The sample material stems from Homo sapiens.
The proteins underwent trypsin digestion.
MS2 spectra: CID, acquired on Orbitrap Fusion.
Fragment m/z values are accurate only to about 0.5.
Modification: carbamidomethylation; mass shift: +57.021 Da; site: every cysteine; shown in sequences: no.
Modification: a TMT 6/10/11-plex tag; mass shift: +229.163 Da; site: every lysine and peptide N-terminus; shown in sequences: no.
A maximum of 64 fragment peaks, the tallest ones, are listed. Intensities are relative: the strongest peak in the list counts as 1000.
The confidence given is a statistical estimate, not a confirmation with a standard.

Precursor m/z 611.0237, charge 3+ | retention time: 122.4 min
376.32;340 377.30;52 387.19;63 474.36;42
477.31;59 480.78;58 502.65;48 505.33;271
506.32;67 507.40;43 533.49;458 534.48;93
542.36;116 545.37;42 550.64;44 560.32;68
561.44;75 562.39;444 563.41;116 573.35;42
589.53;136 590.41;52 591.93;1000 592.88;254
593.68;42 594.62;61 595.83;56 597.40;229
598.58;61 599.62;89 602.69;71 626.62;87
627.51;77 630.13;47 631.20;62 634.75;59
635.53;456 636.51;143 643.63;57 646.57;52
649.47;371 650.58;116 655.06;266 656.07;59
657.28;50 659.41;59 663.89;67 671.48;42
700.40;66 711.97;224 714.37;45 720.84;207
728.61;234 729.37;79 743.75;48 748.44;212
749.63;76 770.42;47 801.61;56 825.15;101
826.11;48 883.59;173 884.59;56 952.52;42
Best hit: GSEPLGISIVSGEK
Match probability: 99%
Monoisotopic mass: 1830.0504 Da | Error: -0.6 ppm | Matched intensity: 60% | Bond coverage: 7 of 13 | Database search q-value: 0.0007 | Observed mass: 1830.049 Da
Peaks accounted for:
376.32;340 [y1] 377.30;52 [y1 M+1] 387.19;63 [?] 474.36;42 [?]
477.31;59 [?] 480.78;58 [?] 502.65;48 [?] 505.33;271 [y2]
506.32;67 [y2 M+1] 507.40;43 [?] 533.49;458 [b9-H2O²⁺] 534.48;93 [?]
542.36;116 [b9²⁺] 545.37;42 [y3-NH3] 550.64;44 [?] 560.32;68 [?]
561.44;75 [?] 562.39;444 [y3] 563.41;116 [y3 M+1] 573.35;42 [?]
589.53;136 [?] 590.41;52 [?] 591.93;1000 [b10²⁺] 592.88;254 [?]
593.68;42 [?] 594.62;61 [?] 595.83;56 [?] 597.40;229 [?]
598.58;61 [?] 599.62;89 [?] 602.69;71 [?] 626.62;87 [b11-H2O²⁺]
627.51;77 [?] 630.13;47 [?] 631.20;62 [?] 634.75;59 [?]
635.53;456 [b11²⁺] 636.51;143 [?] 643.63;57 [?] 646.57;52 [?]
649.47;371 [y4] 650.58;116 [y4 M+1] 655.06;266 [b12-H2O²⁺] 656.07;59 [?]
657.28;50 [?] 659.41;59 [?] 663.89;67 [?] 671.48;42 [?]
700.40;66 [?] 711.97;224 [?] 714.37;45 [?] 720.84;207 [?]
728.61;234 [b13²⁺] 729.37;79 [?] 743.75;48 [?] 748.44;212 [y5]
749.63;76 [y5 M+1] 770.42;47 [b6] 801.61;56 [?] 825.15;101 [?]
826.11;48 [?] 883.59;173 [b7] 884.59;56 [b7 M+1] 952.52;42 [b8-H2O]